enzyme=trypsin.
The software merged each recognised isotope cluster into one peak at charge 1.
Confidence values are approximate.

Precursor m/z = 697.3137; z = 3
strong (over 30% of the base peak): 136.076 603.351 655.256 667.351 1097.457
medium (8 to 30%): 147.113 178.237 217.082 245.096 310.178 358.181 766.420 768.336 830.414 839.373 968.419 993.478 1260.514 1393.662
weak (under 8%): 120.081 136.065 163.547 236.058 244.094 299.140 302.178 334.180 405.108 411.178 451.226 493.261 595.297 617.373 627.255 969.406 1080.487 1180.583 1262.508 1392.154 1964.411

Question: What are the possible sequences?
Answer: DEC(cam)LHLAEEYYPM(ox)IYK (prob. 99%)

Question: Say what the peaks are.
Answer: 136.076 -> Y immonium; 147.113 -> y1; 217.082 -> a2; 245.096 -> internal PM(ox); 302.178 -> y5-CH4SO++; 310.178 -> y2; 334.180 -> y5++; 358.181 -> internal PM(ox)I; 405.108 -> b3; 603.351 -> y5-CH4SO; 627.255 -> a5; 655.256 -> b5; 667.351 -> y5; 766.420 -> y6-CH4SO; 768.336 -> b6; 830.414 -> y6; 839.373 -> b7; 968.419 -> b8; 993.478 -> y7; 1097.457 -> b9; 1260.514 -> b10